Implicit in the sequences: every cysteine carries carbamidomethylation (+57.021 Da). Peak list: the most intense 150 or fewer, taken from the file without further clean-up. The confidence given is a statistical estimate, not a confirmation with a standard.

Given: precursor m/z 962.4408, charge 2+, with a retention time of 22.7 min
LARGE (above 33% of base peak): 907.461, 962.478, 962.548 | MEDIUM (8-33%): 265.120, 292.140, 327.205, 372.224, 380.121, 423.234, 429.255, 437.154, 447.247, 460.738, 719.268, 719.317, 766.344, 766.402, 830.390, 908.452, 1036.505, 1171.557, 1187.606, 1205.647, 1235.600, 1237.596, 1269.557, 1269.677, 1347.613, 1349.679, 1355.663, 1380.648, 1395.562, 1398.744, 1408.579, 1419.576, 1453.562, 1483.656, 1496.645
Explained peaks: 423.234 (y3); 907.461 (y7); 1349.679 (y12); 830.390 (y14^2); 265.120 (b2); 719.268 (b6); 1187.606 (y10-H2O); 1483.656 (b13-H2O)
Putative IDs:
  TYYM[Oxidation]SGGIQPCNITFR | highly likely
Molecular formula: C84H126N22O26S2; Matched intensity: 25%; Backbone bonds with an ion: 5 of 15; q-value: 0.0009; Neutral mass: 1922.867 Da

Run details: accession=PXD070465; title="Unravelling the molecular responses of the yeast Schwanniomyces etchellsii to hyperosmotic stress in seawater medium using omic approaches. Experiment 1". The sample: organism: Schwanniomyces etchellsii; strain: CECT 11406; material: yeast cells. Proteolytic enzyme: trypsin. Instrument used: TripleTOF 6600+.